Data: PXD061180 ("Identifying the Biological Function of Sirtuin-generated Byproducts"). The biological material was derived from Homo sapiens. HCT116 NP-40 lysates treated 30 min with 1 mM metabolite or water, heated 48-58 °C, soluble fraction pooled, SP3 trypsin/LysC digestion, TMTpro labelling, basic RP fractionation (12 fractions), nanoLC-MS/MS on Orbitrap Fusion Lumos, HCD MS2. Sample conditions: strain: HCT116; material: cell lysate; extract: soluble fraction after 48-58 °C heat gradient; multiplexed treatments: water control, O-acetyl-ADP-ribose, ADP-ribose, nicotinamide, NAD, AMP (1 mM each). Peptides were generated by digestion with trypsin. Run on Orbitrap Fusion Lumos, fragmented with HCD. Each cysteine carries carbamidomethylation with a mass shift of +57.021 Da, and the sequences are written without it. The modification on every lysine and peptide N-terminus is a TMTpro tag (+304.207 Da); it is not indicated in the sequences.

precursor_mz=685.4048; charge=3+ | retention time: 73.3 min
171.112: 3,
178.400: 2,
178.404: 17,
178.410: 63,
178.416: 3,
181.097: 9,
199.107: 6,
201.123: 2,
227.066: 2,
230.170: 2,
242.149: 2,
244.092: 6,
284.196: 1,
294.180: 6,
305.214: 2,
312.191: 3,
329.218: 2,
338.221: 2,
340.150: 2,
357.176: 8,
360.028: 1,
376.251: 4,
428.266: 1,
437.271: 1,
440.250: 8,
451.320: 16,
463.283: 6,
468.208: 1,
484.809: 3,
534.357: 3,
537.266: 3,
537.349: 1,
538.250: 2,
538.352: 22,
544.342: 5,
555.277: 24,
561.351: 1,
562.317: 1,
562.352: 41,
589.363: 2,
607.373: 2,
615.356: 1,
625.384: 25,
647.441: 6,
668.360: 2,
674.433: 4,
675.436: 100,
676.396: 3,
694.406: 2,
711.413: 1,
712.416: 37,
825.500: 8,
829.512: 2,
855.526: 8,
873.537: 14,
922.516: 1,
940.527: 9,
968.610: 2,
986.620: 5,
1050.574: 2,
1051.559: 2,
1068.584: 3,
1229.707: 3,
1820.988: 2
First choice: ASVIPTLQDLSSSK 0.99
Modifications: only the fixed ones; Error: +0.5 ppm; Matched intensity: 76%; Bonds covered: 12 of 13; Protein match: Nuclear receptor coactivator 6 (NCOA6, Q14686); Location: 1528-1541; Precursor neutral mass: 2053.193 Da
Marked peaks:
171.112: 3 [int(PT-CO)],
178.400: 2 [?],
178.404: 17 [?],
178.410: 63 [?],
178.416: 3 [?],
181.097: 9 [int(PT-H2O)],
199.107: 6 [int(PT)],
201.123: 2 [int(LS)],
227.066: 2 [?],
230.170: 2 [?],
242.149: 2 [int(LQ)],
244.092: 6 [int(QD)],
284.196: 1 [?],
294.180: 6 [int(IPT-H2O)],
305.214: 2 [cleaved tag],
312.191: 3 [int(IPT)],
329.218: 2 [?],
338.221: 2 [?],
340.150: 2 [?],
357.176: 8 [int(LQD)],
360.028: 1 [?],
376.251: 4 [b1],
428.266: 1 [?],
437.271: 1 [?],
440.250: 8 [int(PTLQ)],
451.320: 16 [y1],
463.283: 6 [b2],
468.208: 1 [?],
484.809: 3 [?],
534.357: 3 [a3],
537.266: 3 [?],
537.349: 1 [?],
538.250: 2 [?],
538.352: 22 [y2],
544.342: 5 [b3-H2O],
555.277: 24 [int(PTLQD)],
561.351: 1 [?],
562.317: 1 [?],
562.352: 41 [b3],
589.363: 2 [?],
607.373: 2 [y3-H2O],
615.356: 1 [?],
625.384: 25 [y3],
647.441: 6 [a4],
668.360: 2 [int(PTLQDL)],
674.433: 4 [?],
675.436: 100 [b4],
676.396: 3 [?],
694.406: 2 [y4-H2O],
711.413: 1 [?],
712.416: 37 [y4],
825.500: 8 [y5],
829.512: 2 [?],
855.526: 8 [b6-H2O],
873.537: 14 [b6],
922.516: 1 [y6-H2O],
940.527: 9 [y6],
968.610: 2 [b7-H2O],
986.620: 5 [b7],
1050.574: 2 [y7-H2O],
1051.559: 2 [y7-NH3],
1068.584: 3 [y7],
1229.707: 3 [b9],
1820.988: 2 [?]